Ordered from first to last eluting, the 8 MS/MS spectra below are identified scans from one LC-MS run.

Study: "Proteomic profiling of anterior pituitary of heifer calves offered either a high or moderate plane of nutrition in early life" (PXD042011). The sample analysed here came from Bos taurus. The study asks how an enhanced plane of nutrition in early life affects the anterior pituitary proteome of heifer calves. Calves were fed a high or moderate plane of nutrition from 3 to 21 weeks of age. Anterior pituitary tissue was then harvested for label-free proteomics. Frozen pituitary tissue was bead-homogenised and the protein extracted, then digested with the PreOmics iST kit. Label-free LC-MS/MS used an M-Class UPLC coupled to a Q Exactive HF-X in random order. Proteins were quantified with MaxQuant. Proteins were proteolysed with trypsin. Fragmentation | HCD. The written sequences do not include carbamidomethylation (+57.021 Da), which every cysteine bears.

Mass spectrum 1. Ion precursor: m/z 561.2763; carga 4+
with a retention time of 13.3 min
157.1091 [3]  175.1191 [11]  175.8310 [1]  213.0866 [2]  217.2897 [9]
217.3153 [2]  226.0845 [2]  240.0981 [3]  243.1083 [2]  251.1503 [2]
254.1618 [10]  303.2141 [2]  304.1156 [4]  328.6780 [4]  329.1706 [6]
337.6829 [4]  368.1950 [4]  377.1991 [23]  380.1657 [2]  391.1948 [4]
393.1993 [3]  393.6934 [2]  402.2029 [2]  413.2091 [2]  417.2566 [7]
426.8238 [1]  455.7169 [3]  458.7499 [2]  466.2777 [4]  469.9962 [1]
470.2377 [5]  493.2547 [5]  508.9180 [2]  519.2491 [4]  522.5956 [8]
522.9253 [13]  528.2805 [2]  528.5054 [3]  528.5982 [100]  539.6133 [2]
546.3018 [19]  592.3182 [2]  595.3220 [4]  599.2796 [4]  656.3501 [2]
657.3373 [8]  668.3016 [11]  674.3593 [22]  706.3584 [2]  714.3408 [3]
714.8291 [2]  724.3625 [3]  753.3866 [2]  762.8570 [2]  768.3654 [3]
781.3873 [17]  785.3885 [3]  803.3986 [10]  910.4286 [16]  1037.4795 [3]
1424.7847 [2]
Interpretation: NQHLVNQQKDPDTEEYRK
Estimated probability: 0.90
Bonds covered: 11 of 17; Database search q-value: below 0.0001
Fragment annotation:
- b4, 493.2547
- y3, 466.2777
- y4, 595.3220
- y8²⁺, 519.2491
- y5, 724.3625
- y8, 1037.4795
- y2, 303.2141
- b3, 380.1657
- y6²⁺, 413.2091
- b5, 592.3182
- b2, 243.1083
- b2-NH3, 226.0845
- b6, 706.3584

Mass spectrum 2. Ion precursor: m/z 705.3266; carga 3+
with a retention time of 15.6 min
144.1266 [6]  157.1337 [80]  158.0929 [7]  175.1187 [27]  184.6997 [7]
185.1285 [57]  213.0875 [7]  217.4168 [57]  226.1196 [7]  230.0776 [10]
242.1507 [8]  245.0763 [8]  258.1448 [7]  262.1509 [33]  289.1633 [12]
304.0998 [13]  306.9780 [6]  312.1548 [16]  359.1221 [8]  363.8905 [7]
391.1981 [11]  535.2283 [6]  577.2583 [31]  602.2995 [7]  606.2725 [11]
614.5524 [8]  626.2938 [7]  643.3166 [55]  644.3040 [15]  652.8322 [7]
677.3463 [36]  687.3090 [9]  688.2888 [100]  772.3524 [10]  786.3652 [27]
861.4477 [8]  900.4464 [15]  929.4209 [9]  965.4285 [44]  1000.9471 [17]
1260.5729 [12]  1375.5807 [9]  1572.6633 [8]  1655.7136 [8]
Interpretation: IAGGDEPVDASSDKEPQENR
Estimated probability: 0.99
Bonds covered: 10 of 19; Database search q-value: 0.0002
Fragment annotation:
- a2, 157.1337
- b2, 185.1285
- y5, 643.3166
- y18²⁺, 965.4285
- y14²⁺, 786.3652
- y1, 175.1187
- y19²⁺, 1000.9471
- int PVD, 312.1548
- y7, 900.4464
- y11, 1260.5729
- y2, 289.1633
- int GGD, 230.0776
- y6, 772.3524
- int DE, 245.0763
- int GGDE, 359.1221
- b3, 242.1507
- int PQ, 226.1196
- y5-NH3, 626.2938
- int KE, 258.1448
- y1-NH3, 158.0929

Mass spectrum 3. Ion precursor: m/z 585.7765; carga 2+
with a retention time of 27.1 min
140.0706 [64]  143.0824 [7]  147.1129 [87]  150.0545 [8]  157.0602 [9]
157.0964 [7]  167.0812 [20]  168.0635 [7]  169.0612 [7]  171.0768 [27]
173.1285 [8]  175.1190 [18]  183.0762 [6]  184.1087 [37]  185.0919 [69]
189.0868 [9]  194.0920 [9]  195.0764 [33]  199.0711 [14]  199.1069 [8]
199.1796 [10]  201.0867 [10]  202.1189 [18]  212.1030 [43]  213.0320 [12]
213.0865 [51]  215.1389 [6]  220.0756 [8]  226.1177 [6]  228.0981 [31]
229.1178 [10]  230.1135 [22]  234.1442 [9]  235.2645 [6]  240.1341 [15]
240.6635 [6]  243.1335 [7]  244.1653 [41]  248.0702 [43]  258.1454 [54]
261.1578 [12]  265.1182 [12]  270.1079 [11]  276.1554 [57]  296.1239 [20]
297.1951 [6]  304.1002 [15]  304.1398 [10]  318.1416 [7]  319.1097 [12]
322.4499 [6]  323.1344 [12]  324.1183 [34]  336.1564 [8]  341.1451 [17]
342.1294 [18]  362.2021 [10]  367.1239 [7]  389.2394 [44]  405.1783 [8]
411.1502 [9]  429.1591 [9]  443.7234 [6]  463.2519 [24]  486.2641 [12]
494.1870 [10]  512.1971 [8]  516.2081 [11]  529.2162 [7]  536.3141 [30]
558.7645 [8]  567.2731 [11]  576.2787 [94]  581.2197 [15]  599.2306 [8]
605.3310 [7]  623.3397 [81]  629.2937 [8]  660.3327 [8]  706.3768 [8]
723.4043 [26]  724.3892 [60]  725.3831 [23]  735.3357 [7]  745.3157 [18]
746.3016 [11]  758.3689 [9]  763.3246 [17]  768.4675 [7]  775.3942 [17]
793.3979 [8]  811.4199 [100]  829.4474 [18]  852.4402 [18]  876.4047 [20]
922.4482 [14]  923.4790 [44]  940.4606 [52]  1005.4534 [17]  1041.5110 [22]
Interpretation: SCAEFLTQSK
Estimated probability: 0.90
Bonds covered: 7 of 9; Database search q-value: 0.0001
Fragment annotation:
- y1, 147.1129
- y8, 923.4790
- b2, 248.0702
- y6, 723.4043
- y4, 463.2519
- y7, 852.4402
- b3, 319.1097
- y3, 362.2021
- y2, 234.1442
- y6-NH3, 706.3768
- a2, 220.0756
Looks chimeric with: QTESTSFLEK/2 at m/z 585.29, with b2 230.1135, y2 276.1554, y3 389.2394, y5 623.3397, y6 724.3892, y7 811.4199, y8 940.4606, y9 1041.5110

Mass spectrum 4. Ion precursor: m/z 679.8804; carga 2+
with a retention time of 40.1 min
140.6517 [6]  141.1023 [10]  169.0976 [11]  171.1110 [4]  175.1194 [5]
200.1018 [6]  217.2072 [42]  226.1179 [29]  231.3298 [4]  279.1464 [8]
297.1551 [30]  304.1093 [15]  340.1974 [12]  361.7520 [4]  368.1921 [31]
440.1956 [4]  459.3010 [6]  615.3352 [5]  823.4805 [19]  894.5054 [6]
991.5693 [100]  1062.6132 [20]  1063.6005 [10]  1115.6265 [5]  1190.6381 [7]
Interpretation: APQAPAPANLVGPR
Estimated probability: 0.90
Bonds covered: 6 of 13; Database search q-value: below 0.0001
Fragment annotation:
- y10, 991.5693
- b4, 368.1921
- b3, 297.1551
- int PQ, 226.1179
- y11, 1062.6132
- y8, 823.4805
- a4, 340.1974
- b2, 169.0976
- a2, 141.1023
- b3-H2O, 279.1464
- y9, 894.5054
- int QA, 200.1018
- y1, 175.1194
- b7-H2O, 615.3352

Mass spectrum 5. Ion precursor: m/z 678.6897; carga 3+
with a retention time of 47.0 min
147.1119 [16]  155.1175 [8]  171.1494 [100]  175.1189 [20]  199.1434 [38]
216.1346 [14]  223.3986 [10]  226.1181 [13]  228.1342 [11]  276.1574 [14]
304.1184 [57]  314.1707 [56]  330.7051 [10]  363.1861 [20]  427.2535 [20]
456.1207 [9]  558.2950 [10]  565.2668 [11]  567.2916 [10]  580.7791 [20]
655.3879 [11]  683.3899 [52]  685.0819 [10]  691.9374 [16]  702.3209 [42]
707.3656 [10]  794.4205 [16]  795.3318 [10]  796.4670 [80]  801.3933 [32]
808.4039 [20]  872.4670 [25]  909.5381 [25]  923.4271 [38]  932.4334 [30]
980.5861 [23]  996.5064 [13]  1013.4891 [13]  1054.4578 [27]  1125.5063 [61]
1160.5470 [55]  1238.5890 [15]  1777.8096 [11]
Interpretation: VREVQALLAMDTDETSKK
Estimated probability: 0.90
Bonds covered: 8 of 17; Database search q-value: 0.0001
Fragment annotation:
- b7, 796.4670
- y10, 1125.5063
- b6, 683.3899
- y8, 923.4271
- y9, 1054.4578
- b8, 909.5381
- b9, 980.5861
- y7, 808.4039
- y1, 147.1119
- y11, 1238.5890
- a6, 655.3879
- y6, 707.3656

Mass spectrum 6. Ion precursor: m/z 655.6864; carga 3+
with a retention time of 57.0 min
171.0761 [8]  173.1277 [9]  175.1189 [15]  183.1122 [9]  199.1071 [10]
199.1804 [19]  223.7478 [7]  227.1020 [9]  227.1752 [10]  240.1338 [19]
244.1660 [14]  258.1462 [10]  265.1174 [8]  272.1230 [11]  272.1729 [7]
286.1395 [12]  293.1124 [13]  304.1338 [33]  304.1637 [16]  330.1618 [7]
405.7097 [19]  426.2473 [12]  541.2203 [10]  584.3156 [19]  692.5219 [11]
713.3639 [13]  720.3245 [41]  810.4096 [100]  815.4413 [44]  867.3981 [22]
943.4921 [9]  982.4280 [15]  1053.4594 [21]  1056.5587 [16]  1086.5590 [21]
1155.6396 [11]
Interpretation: FKVPSEPSALVPESAPGPR
Estimated probability: 0.90
Bonds covered: 8 of 18; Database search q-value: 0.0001
Fragment annotation:
- y8, 810.4096
- y6, 584.3156
- y8²⁺, 405.7097
- b10, 1056.5587
- y1, 175.1189
- y7, 713.3639
- y4, 426.2473
- b11, 1155.6396
- b9, 943.4921
- y2, 272.1729
Looks chimeric with: GTVADFPGFDER/2 at m/z 655.81, with b3 258.1462, y2 304.1637, y7 867.3981, y8 982.4280, y9 1053.4594

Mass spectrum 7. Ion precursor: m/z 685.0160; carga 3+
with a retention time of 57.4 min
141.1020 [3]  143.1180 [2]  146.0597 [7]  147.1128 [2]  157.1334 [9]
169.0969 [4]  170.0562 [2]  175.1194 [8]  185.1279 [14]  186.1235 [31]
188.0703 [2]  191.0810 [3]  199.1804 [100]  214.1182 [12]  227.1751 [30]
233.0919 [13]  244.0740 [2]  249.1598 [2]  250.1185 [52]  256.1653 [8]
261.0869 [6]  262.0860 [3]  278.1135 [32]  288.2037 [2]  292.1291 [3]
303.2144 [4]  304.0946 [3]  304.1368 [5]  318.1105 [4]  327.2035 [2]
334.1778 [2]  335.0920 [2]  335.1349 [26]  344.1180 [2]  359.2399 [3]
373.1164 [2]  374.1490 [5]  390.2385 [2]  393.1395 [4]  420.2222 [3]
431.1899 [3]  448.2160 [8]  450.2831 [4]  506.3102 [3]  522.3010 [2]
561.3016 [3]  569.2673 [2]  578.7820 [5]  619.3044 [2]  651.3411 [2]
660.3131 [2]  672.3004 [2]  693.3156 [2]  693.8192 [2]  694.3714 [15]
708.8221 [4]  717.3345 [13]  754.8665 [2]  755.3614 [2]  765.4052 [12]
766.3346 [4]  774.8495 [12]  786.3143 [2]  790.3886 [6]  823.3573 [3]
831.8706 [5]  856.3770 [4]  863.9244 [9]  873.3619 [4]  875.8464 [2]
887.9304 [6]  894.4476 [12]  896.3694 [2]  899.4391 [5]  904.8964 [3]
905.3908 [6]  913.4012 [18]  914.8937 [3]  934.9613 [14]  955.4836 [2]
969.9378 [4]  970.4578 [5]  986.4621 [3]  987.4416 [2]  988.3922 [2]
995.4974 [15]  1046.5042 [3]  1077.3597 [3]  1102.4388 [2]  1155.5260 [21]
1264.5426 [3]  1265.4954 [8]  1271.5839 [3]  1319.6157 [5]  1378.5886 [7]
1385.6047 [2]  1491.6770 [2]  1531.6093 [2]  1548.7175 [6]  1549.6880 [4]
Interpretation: LAAAFAISREEQDEYALR
Estimated probability: 0.90
Bonds covered: 10 of 17; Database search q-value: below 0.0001
Fragment annotation:
- b2, 185.1279
- y16²⁺, 934.9613
- a2, 157.1334
- y14²⁺, 863.9244
- b3, 256.1653
- y1, 175.1194
- y13²⁺, 790.3886
- y15²⁺, 899.4391
- y3, 359.2399
- y4, 522.3010
- y5, 651.3411
- y12²⁺ M+1, 755.3614
- y12²⁺, 754.8665
- y2, 288.2037
- b4, 327.2035
Looks chimeric with: NVCTEAGMFAIR/2 at m/z 684.82, with b2 214.1182, b3 374.1490, y4 506.3102, y6 694.3714, y7 765.4052, y8 894.4476, y9 995.4974, y10 1155.5260

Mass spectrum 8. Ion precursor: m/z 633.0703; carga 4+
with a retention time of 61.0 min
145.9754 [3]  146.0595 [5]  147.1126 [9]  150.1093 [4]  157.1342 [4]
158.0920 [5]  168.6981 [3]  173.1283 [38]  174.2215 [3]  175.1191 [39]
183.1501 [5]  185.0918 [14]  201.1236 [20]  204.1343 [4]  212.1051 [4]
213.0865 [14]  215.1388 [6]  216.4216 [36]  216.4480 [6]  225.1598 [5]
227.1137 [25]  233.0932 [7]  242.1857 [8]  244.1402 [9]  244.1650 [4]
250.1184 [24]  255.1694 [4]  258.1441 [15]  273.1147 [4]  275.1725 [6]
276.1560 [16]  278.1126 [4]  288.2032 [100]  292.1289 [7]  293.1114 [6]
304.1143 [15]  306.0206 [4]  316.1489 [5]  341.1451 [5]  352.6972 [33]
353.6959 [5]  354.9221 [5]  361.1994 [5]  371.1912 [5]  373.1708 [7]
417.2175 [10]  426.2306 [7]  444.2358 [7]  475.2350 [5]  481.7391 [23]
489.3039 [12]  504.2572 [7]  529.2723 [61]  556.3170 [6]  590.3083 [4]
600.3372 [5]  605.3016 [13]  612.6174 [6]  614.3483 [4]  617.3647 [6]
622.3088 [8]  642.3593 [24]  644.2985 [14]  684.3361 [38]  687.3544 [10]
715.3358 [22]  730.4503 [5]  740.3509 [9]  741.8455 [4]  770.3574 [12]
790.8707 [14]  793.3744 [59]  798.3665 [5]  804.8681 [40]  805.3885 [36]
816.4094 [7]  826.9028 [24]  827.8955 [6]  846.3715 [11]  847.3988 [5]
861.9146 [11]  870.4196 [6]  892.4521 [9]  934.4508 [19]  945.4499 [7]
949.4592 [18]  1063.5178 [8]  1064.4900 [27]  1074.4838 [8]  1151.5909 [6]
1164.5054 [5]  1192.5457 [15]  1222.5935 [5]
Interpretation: SRAEAEAMYQIKYEELQTLAGK
Estimated probability: 0.90
Bonds covered: 12 of 21; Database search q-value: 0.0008
Fragment annotation:
- b2-NH3, 227.1137
- b7, 715.3358
- y3-NH3, 258.1441
- b6, 644.2985
- y5, 489.3039
- b8, 846.3715
- b2, 244.1402
- y1, 147.1126
- y3, 275.1725
- y10, 1151.5909
- y6, 617.3647
- y7, 730.4503
- b3²⁺, 158.0920
- y6-NH3, 600.3372
- y2, 204.1343